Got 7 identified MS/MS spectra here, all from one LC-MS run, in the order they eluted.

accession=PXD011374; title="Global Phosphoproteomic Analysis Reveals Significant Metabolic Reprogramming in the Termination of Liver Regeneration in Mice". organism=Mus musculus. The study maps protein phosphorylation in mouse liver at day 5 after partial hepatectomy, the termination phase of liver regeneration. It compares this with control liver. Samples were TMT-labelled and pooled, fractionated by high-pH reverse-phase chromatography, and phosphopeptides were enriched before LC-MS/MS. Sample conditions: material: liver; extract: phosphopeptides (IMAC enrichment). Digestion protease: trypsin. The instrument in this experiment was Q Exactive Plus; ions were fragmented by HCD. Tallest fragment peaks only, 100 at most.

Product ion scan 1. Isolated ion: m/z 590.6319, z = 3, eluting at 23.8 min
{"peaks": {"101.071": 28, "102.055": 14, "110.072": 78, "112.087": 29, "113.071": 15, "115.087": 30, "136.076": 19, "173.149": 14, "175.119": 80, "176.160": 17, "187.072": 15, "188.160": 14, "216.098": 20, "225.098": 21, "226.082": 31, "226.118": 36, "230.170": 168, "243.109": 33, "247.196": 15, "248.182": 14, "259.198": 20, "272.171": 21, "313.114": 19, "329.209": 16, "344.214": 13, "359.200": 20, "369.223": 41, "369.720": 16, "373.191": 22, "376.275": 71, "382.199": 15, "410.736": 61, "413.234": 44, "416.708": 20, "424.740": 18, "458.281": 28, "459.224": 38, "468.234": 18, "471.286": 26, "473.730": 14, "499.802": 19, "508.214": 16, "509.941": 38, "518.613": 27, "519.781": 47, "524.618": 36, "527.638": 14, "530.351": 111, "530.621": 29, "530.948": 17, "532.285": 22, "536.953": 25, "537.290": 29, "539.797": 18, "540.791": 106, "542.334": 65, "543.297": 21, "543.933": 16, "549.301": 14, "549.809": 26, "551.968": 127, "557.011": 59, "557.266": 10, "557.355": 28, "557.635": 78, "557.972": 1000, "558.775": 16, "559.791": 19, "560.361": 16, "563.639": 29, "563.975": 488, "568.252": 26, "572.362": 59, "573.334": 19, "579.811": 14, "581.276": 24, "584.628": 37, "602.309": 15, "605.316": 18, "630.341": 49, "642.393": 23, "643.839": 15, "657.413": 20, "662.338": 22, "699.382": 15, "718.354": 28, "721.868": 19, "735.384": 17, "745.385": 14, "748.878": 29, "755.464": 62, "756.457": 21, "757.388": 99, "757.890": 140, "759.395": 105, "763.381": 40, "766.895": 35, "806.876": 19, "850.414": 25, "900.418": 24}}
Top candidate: [TMT6plex]-GGS[Phospho]TC[Carbamidomethyl]SRPQPGK[TMT6plex] (confident, 98%)
Calculated monoisotopic mass: 1768.8697 Da
Protein: Serine protease hepsin (Hpn, O35453)
Assignments:
| m/z | ion |
|---|---|
| 557.97 | p-H3PO4+++ |
| 230.17 | cleaved tag |
| 530.35 | y3 |
| 376.28 | y1 |
| 755.46 | y5 |
| 630.34 | y9++ |
| 413.23 | b3-H3PO4 |
| 459.22 | b7-H3PO4++ |
| 584.63 | p-H2O+++ |
| 112.09 | Imm-R-NH3 |
| 101.07 | Imm-Q |
| 259.20 | a1 |
| 499.80 | y7++ |
| 508.21 | b7++ |
| 369.72 | y5-NH3++ |
| 579.81 | y8++ |
| 344.21 | b2 |

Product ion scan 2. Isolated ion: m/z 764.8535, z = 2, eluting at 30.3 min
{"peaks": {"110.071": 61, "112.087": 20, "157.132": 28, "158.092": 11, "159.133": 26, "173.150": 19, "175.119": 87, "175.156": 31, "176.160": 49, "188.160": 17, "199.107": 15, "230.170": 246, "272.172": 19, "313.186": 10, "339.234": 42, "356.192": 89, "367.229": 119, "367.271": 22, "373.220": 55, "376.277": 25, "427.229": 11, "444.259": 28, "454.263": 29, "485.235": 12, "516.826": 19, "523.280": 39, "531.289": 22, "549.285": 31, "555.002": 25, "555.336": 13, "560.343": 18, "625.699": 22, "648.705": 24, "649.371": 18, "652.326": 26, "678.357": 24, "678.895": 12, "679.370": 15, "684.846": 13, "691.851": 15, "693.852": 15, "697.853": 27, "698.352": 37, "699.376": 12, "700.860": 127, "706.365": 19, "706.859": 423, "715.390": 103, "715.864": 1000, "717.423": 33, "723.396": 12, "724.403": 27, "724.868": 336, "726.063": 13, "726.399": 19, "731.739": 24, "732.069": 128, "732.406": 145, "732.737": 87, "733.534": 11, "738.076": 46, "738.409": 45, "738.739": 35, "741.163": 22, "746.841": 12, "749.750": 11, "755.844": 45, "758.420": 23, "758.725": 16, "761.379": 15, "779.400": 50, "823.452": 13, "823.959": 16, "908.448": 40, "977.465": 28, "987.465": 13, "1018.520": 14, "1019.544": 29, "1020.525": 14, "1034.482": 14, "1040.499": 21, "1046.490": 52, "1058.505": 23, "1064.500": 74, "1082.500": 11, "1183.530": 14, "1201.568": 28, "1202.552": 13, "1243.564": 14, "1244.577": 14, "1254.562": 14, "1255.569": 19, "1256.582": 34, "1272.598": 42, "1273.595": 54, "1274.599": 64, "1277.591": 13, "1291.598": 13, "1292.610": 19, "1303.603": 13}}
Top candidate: [TMT6plex]-HSS[Phospho]ETFSAPTR (confident, 98%)
Calculated monoisotopic mass: 1527.6922 Da
Protein: Insulin receptor substrate 1 (Irs1, P35569)
Assignments:
| m/z | ion |
|---|---|
| 715.86 | p-H3PO4++ |
| 230.17 | cleaved tag |
| 367.23 | b1 |
| 356.19 | y3-NH3 |
| 175.12 | y1 |
| 1064.50 | y10-H3PO4 |
| 110.07 | Imm-H |
| 373.22 | y3 |
| 779.40 | y7 |
| 755.84 | p-H2O++ |
| 339.23 | a1 |
| 908.45 | y8 |
| 523.28 | b3-H3PO4 |
| 454.26 | b2 |
| 977.47 | y9-H3PO4 |
| 444.26 | y4 |
| 652.33 | b4-H3PO4 |
| 678.36 | y6 |
| 1058.51 | b8-H3PO4 |
| 531.29 | y5 |
| 112.09 | Imm-R-NH3 |
| 987.47 | b7-H3PO4 |
| 427.23 | y4-NH3 |
| 158.09 | y1-NH3 |

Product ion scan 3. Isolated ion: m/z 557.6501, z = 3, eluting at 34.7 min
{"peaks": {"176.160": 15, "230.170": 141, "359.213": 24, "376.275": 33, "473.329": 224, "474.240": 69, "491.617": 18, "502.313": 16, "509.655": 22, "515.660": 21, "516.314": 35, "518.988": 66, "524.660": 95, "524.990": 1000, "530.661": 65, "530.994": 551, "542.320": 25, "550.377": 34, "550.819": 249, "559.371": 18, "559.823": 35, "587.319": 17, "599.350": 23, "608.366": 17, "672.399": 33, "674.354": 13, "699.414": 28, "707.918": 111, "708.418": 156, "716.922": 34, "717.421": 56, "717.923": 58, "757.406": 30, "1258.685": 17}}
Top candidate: [TMT6plex]-EDLSK[TMT6plex]S[Phospho]PK[TMT6plex] (confident, 99%)
Calculated monoisotopic mass: 1669.9260 Da
Protein: Rho guanine nucleotide exchange factor 7 (Arhgef7, Q9ES28)
Assignments:
| m/z | ion |
|---|---|
| 524.99 | p-H3PO4+++ |
| 550.82 | b6-H3PO4++ |
| 473.33 | y2 |
| 230.17 | cleaved tag |
| 474.24 | b2 |
| 516.31 | b5++ |
| 376.28 | y1 |
| 359.21 | b1 |
| 599.35 | y6++ |
| 587.32 | b3 |
| 674.35 | b4 |

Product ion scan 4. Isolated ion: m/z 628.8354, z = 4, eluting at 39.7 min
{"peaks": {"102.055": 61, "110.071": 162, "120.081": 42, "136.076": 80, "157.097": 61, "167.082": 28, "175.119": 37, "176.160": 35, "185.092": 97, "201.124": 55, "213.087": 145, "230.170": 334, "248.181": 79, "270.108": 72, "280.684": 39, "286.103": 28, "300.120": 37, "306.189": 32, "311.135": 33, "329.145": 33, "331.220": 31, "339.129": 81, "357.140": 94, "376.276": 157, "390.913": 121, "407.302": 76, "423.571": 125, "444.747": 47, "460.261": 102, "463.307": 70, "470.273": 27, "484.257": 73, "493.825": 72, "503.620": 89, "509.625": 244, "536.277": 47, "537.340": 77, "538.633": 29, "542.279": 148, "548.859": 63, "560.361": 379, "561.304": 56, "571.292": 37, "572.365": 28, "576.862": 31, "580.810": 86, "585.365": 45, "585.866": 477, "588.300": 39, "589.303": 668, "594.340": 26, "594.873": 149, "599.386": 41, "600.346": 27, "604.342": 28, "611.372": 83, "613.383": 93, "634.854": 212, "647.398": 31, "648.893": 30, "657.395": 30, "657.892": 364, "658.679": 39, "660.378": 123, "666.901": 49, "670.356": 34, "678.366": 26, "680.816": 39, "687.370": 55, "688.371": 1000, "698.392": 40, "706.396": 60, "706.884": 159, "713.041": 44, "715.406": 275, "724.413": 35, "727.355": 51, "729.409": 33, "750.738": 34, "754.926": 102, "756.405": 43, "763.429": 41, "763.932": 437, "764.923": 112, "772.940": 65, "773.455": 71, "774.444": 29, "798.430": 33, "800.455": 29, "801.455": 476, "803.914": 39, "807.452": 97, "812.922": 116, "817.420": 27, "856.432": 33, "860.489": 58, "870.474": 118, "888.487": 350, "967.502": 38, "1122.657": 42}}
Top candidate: [TMT6plex]-TEEVLSPDGSPSK[TMT6plex]S[Phospho]PSK[TMT6plex] (fairly confident, 95%)
Calculated monoisotopic mass: 2511.3078 Da
Protein: Gamma-adducin (Add3, Q9QYB5)
Assignments:
| m/z | ion |
|---|---|
| 688.37 | b4 |
| 589.30 | b3 |
| 585.87 | y7-H3PO4++ |
| 801.46 | b5 |
| 763.93 | y11-H3PO4++ |
| 560.36 | y3 |
| 657.89 | y9-H3PO4++ |
| 888.49 | b6 |
| 230.17 | cleaved tag |
| 715.41 | y10-H3PO4++ |
| 634.85 | y7++ |
| 706.88 | y9++ |
| 376.28 | y1 |
| 542.28 | y11+++ |
| 213.09 | int(PD) |
| 423.57 | y7+++ |
| 660.38 | a4 |
| 870.47 | b6-H2O |
| 812.92 | y11++ |
| 460.26 | b2 |
| 807.45 | y12-H3PO4++ |
| 185.09 | int(SP) |
| 357.14 | int(SPDG) |
| 537.34 | y6-H3PO4++ |
| 493.83 | y5-H3PO4++ |
| 270.11 | int(PDG) |
| 773.46 | a5 |
| 463.31 | y2 |
| 157.10 | int(SP-CO) |
| 102.06 | Imm-E |
| 860.49 | a6 |
| 561.30 | a3 |
| 201.12 | int(LS) |
| 727.36 | y4 |
| 280.68 | y3++ |
| 803.91 | y11-H2O++ |
| 300.12 | int(SPD) |
| 571.29 | y12+++ |
| 670.36 | b4-H2O |
| 856.43 | y12++ |
| 329.15 | int(GSPS) |
| 331.22 | b1 |
| 604.34 | p-H3PO4++++ |
| 167.08 | int(SP-H2O) |
| 678.37 | y8++ |

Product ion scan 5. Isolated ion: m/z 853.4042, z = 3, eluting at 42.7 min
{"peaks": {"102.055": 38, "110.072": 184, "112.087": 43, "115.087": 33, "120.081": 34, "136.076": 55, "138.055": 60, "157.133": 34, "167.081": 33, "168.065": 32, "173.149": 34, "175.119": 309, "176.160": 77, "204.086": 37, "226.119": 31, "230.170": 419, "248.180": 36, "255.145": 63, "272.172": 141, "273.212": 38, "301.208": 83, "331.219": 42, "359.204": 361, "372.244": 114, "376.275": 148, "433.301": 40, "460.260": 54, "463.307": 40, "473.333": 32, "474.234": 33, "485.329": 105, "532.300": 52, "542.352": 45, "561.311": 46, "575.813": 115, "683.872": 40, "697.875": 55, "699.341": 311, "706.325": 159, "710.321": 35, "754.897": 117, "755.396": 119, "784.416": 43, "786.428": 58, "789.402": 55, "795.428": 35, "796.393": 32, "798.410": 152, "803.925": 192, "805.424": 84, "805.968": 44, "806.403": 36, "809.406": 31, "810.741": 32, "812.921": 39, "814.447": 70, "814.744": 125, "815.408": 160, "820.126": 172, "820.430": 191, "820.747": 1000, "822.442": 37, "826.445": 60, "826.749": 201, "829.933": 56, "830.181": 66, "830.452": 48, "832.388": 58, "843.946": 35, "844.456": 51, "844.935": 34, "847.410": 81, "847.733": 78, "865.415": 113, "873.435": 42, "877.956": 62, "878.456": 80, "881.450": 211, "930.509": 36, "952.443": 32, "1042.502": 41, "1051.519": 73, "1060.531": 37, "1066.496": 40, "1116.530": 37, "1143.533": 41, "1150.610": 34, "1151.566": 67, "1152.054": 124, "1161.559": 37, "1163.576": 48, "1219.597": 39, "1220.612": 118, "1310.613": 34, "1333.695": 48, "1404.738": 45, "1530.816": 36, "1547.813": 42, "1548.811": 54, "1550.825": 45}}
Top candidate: [TMT6plex]-TEMDK[TMT6plex]SPFNSPS[Phospho]PQDSPR (fairly confident, 95%)
Calculated monoisotopic mass: 2557.1926 Da
Protein: Nuclear factor 1 C-type (Nfic, P70255)
Assignments:
| m/z | ion |
|---|---|
| 820.75 | p-H3PO4+++ |
| 230.17 | cleaved tag |
| 359.20 | y3 |
| 699.34 | y6 |
| 175.12 | y1 |
| 881.45 | b12-H3PO4++ |
| 706.33 | b4 |
| 798.41 | b10++ |
| 272.17 | y2 |
| 755.40 | b9++ isotope |
| 754.90 | b9++ |
| 575.81 | b6++ |
| 865.42 | y8-H3PO4 |
| 847.41 | p-H2O+++ |
| 878.46 | y14-H3PO4++ isotope |
| 847.73 | p-NH3+++ |
| 1051.52 | b15-H3PO4++ |
| 255.15 | y2-NH3 |
| 877.96 | y14-H3PO4++ |
| 789.40 | b10-H2O++ |
| 697.88 | b8++ |
| 460.26 | b2 |
| 532.30 | b5++ |
| 542.35 | int(K[TMT6plex]SP) |
| 112.09 | Imm-R-NH3 |
| 331.22 | b1 |
| 1066.50 | y10-H3PO4 |
| 102.06 | Imm-E |
| 1310.61 | y12-H3PO4 |
| 1150.61 | b6 |
| 120.08 | Imm-F |
| 474.23 | y4 |
| 952.44 | y9-H3PO4 |
| 226.12 | int(PQ) |

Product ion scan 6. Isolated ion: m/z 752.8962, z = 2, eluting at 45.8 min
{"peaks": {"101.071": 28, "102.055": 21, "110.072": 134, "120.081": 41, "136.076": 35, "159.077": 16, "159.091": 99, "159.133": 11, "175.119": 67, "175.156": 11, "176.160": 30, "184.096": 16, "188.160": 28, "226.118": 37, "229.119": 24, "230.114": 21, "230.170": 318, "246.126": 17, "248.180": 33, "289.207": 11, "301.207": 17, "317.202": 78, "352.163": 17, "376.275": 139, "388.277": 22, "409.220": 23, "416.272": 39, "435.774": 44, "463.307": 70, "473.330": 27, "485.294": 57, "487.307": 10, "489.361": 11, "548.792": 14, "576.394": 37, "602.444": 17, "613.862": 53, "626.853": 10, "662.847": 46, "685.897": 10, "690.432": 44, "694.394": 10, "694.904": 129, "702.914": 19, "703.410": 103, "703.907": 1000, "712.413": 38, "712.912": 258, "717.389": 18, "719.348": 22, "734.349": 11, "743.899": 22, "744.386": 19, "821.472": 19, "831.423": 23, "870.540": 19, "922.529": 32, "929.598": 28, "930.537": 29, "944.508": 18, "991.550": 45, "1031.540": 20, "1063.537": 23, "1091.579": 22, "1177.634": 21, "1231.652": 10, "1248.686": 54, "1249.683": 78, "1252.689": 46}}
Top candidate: [TMT6plex]-SVS[Phospho]TMNLSK[TMT6plex] (confident, 98%)
Calculated monoisotopic mass: 1503.7774 Da
Protein: Ensconsin (Map7, O88735)
Assignments:
| m/z | ion |
|---|---|
| 703.91 | p-H3PO4++ |
| 230.17 | cleaved tag |
| 376.28 | y1 |
| 317.20 | b1 |
| 463.31 | y2 |
| 485.29 | b3-H3PO4 |
| 991.55 | y7-H3PO4 |
| 690.43 | y4 |
| 416.27 | b2 |
| 576.39 | y3 |
| 922.53 | y6 |
| 831.42 | b6-H3PO4 |
| 388.28 | a2 |
| 743.90 | p-H2O++ |
| 1031.54 | b8-H3PO4 |
| 744.39 | p-NH3++ |
| 821.47 | y5 |
| 944.51 | b7-H3PO4 |
| 717.39 | b5-H3PO4 |
| 289.21 | a1 |

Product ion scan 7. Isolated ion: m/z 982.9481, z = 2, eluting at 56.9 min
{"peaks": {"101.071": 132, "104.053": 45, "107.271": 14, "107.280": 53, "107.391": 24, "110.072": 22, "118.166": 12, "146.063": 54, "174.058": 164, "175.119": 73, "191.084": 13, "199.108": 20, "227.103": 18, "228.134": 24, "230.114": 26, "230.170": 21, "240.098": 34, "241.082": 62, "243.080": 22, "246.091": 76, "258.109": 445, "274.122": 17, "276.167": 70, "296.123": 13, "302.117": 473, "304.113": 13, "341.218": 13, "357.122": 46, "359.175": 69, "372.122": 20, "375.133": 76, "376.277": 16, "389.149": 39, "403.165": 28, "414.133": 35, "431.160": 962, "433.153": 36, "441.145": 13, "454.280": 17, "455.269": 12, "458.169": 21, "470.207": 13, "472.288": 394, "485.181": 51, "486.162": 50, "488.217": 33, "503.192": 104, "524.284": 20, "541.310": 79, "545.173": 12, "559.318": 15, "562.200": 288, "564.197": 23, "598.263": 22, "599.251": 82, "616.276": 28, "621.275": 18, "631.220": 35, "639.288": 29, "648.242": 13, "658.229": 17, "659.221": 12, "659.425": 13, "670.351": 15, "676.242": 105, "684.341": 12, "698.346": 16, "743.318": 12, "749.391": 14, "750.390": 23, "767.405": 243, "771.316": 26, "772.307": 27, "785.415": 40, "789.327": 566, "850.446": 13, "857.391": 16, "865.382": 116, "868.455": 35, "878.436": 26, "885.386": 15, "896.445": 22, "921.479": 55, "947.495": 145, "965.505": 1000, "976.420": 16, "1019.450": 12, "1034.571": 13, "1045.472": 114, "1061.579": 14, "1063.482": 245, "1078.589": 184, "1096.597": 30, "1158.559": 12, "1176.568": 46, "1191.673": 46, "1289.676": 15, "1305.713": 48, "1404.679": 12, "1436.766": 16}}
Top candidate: [Acetyl]-MQEMNLLPTPES[Phospho]PVTR (confident, 99%)
Calculated monoisotopic mass: 1963.8785 Da
Protein: 26S proteasome regulatory subunit 6A (Psmc3, O88685)
Assignments:
| m/z | ion |
|---|---|
| 965.51 | y9-H3PO4 |
| 431.16 | b3 |
| 789.33 | b6 |
| 302.12 | b2 |
| 258.11 | int(QE) |
| 472.29 | y4 |
| 562.20 | b4 |
| 1063.48 | y9 |
| 767.41 | y7-H3PO4 |
| 1078.59 | y10-H3PO4 |
| 174.06 | b1 |
| 101.07 | Imm-Q |
| 865.38 | y7 |
| 1045.47 | y9-H2O |
| 676.24 | b5 |
| 503.19 | int(QEMN) |
| 541.31 | y5-H3PO4 |
| 246.09 | int(MN) |
| 375.13 | int(EMN) |
| 175.12 | y1 |
| 276.17 | y2 |
| 359.18 | int(MNL) |
| 146.06 | a1 |
| 1305.71 | y12-H3PO4 |
| 1191.67 | y11-H3PO4 |
| 357.12 | int(EMN-H2O) |
| 1176.57 | y10 |
| 104.05 | Imm-M |
| 389.15 | int(QEM) |
| 414.13 | b3-NH3 |
| 868.46 | y8-H3PO4 |
| 240.10 | int(QE-H2O) |
| 488.22 | int(EMNL) |
| 639.29 | y5 |
| 403.17 | a3 |
| 772.31 | b6-NH3 |
| 230.11 | int(QE-CO) |
| 771.32 | b6-H2O |
| 228.13 | int(NL) |
| 199.11 | int(PT) |
| 227.10 | int(PE) |
| 621.28 | y5-H2O |
| 274.12 | a2 |
| 454.28 | y4-H2O |
| 658.23 | b5-H2O |
| 1436.77 | y13-H3PO4 |
| 670.35 | y6-H3PO4 |
| 885.39 | b7-NH3 |
| 341.22 | int(NLL) |
| 1158.56 | y10-H2O |
| 545.17 | b4-NH3 |
| 659.22 | b5-NH3 |